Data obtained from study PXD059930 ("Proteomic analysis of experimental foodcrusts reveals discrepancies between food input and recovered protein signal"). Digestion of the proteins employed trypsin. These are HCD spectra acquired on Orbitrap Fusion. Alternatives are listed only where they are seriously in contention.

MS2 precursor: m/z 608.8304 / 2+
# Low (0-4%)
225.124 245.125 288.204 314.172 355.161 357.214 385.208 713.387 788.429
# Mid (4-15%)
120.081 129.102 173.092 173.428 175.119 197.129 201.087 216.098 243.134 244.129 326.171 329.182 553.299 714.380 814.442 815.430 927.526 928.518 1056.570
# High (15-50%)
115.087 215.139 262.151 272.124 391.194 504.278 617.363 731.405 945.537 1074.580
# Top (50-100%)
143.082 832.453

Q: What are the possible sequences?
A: {"AAELTNLLESR": "high"}

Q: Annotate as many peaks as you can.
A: a2 at 115.087; b2 at 143.082; internal AE-CO at 173.092; y1 at 175.119; internal LT-H2O at 197.129; internal AE at 201.087; internal LT at 215.139; internal TN at 216.098; internal EL-H2O at 225.124; internal EL at 243.134; a3 at 244.129; y2-NH3 at 245.125; y2 at 262.151; b3 at 272.124; internal AEL at 314.172; internal LTN at 329.182; a4 at 357.214; b4 at 385.208; y3 at 391.194; y4 at 504.278; y5 at 617.363; b7 at 713.387; y6-NH3 at 714.380; y6 at 731.405; y7-H2O at 814.442; y7-NH3 at 815.430; y7 at 832.453; y8-H2O at 927.526; y8-NH3 at 928.518; y8 at 945.537; y9-H2O at 1056.570; y9 at 1074.580

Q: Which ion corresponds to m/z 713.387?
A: The peak at m/z 713.387 is assigned to b7, which represents the first 7 residues (AAELTNL), charge 1+.

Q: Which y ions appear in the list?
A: y1, y2, y3, y4, y5, y6, y7, y8 and y9.